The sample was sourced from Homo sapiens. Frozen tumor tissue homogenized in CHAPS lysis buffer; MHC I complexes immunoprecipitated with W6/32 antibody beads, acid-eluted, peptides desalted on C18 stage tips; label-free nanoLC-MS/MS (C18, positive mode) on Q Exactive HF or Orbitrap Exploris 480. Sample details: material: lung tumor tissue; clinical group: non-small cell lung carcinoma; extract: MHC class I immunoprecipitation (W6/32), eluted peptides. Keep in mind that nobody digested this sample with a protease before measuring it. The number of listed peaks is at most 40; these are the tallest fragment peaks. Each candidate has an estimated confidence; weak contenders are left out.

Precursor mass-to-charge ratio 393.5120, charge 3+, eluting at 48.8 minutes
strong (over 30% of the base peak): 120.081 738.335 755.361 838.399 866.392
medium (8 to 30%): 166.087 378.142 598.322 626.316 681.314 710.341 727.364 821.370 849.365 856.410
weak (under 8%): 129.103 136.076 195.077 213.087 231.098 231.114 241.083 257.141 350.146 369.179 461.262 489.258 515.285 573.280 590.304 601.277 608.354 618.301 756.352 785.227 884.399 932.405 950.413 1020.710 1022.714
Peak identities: imm(F) = 120.081, y1 = 166.087, a2 = 231.098, b2-H2O = 241.083, b3-H2O = 378.142, int. FRGQ = 489.258, y5-H2O = 618.301, b5-H2O = 681.314, b6-H2O = 738.335, b6 = 756.352, a7 = 856.410, b7-H2O = 866.392, b7 = 884.399
Best candidate: EEHFRGQEF [90%]
Mods: none | Formula: C52H71N15O17 | Share of listed intensity explained: 52% | Bonds covered: 3 of 8 | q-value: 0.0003 | Taxon: Homo sapiens | Measured neutral mass: 1177.514 Da | Residues the ladder does not order: E1-G6